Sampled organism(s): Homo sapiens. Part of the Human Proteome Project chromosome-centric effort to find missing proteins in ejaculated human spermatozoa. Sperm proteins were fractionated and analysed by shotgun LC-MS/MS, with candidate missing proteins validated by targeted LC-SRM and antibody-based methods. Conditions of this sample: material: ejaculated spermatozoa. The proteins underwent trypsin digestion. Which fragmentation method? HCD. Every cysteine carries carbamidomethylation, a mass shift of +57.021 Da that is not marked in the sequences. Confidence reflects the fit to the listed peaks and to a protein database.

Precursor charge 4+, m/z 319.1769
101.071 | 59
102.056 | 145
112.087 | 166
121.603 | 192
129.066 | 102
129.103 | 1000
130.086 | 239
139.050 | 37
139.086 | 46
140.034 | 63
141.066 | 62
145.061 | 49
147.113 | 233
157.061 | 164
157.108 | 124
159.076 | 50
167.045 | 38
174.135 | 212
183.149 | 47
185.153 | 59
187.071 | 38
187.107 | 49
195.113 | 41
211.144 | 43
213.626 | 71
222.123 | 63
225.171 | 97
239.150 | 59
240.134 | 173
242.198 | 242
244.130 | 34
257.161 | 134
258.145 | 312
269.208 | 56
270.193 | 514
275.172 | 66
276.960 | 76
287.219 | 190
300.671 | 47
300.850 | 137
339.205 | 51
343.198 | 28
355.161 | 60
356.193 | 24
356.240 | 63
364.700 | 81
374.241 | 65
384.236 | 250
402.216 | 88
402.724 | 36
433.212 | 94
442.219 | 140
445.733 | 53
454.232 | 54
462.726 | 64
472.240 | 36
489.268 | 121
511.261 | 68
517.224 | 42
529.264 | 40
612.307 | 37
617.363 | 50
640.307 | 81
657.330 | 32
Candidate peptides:
  RLNSGEKDVQK: 0.99
Modifications: none
Calculated mass: 1272.6786 Da
Intensity explained: 60%
Backbone bonds with an ion: 8 of 10
Protein: Semenogelin-2 (SEMG2, Q02383)
Observed mass: 1272.678 Da
What each peak is:
101.071 | 59 = imm. Q
102.056 | 145 = imm. E
112.087 | 166 = imm. R-NH3
121.603 | 192 = unassigned
129.066 | 102 = unassigned
129.103 | 1000 = y1-H2O
130.086 | 239 = y1-NH3
139.050 | 37 = unassigned
139.086 | 46 = unassigned
140.034 | 63 = unassigned
141.066 | 62 = unassigned
145.061 | 49 = unassigned
147.113 | 233 = y1
157.061 | 164 = unassigned
157.108 | 124 = unassigned
159.076 | 50 = unassigned
167.045 | 38 = unassigned
174.135 | 212 = unassigned
183.149 | 47 = unassigned
185.153 | 59 = unassigned
187.071 | 38 = unassigned
187.107 | 49 = unassigned
195.113 | 41 = unassigned
211.144 | 43 = unassigned
213.626 | 71 = unassigned
222.123 | 63 = unassigned
225.171 | 97 = unassigned
239.150 | 59 = unassigned
240.134 | 173 = unassigned
242.198 | 242 = a2
244.130 | 34 = unassigned
257.161 | 134 = y2-H2O
258.145 | 312 = y2-NH3
269.208 | 56 = unassigned
270.193 | 514 = b2
275.172 | 66 = y2
276.960 | 76 = unassigned
287.219 | 190 = unassigned
300.671 | 47 = y5-NH3 2+
300.850 | 137 = unassigned
339.205 | 51 = unassigned
343.198 | 28 = internal-KDV
355.161 | 60 = unassigned
356.193 | 24 = unassigned
356.240 | 63 = a3
364.700 | 81 = y6-H2O 2+
374.241 | 65 = y3
384.236 | 250 = b3
402.216 | 88 = y7 2+
402.724 | 36 = unassigned
433.212 | 94 = unassigned
442.219 | 140 = b8-NH3 2+
445.733 | 53 = y8 2+
454.232 | 54 = unassigned
462.726 | 64 = unassigned
472.240 | 36 = y4-NH3
489.268 | 121 = y4
511.261 | 68 = b5-NH3
517.224 | 42 = unassigned
529.264 | 40 = unassigned
612.307 | 37 = unassigned
617.363 | 50 = y5
640.307 | 81 = b6-NH3
657.330 | 32 = b6